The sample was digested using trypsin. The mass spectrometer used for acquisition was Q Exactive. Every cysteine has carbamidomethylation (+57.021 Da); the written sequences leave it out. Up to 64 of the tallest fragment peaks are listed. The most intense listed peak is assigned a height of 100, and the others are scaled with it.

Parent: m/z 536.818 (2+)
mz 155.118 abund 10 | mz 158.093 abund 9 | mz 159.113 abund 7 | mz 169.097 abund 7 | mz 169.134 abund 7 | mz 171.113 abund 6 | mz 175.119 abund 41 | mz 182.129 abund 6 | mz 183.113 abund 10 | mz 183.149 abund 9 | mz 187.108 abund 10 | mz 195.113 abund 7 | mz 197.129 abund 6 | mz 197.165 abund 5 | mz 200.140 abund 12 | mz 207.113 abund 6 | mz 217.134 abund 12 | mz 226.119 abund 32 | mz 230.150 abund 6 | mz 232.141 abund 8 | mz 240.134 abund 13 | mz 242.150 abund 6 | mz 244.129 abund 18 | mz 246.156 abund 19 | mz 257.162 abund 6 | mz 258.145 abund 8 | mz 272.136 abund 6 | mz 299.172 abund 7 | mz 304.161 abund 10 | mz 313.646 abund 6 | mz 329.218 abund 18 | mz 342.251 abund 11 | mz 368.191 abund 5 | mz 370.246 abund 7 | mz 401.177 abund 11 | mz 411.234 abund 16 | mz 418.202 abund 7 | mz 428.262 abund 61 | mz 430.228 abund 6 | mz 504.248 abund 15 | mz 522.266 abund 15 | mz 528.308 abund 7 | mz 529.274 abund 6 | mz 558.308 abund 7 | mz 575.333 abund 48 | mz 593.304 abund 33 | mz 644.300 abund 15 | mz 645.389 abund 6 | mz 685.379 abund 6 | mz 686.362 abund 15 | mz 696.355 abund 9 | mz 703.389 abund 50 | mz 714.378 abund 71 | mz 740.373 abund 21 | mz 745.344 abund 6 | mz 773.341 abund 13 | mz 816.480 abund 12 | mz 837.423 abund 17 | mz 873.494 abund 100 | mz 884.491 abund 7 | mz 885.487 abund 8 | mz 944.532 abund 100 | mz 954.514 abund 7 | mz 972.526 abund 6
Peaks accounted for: y(1) +R at 175.119, y(2) +G at 232.141, y(4) +PV at 428.262, y(5) +F at 575.333, y(6) +Q at 703.389, y(7) +L at 816.480, y(8) +G at 873.494, y(9) +A at 944.532, b(2) +KA at 200.140, b(3) +G at 257.162, b(4) +L at 370.246, y(1)-NH3 at 158.093, y(4)-NH3 at 411.234, y(5)-NH3 at 558.308, y(6)-NH3 at 686.362, b(2)-H2O at 182.129, b(2)-NH3 at 183.113, b(3)-NH3 at 240.134, a(4) at 342.251, parent-NH3^2 at 528.308, PV-CO internal at 169.134, GL internal at 171.113, PV internal at 197.129, LQ internal at 242.150, GLQ internal at 299.172
Call: KAGLQFPVGR - 0.99
Matched intensity: 54% | Backbone bonds with an ion: 8 of 9 | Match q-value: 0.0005 | Measured neutral mass: 1071.621 Da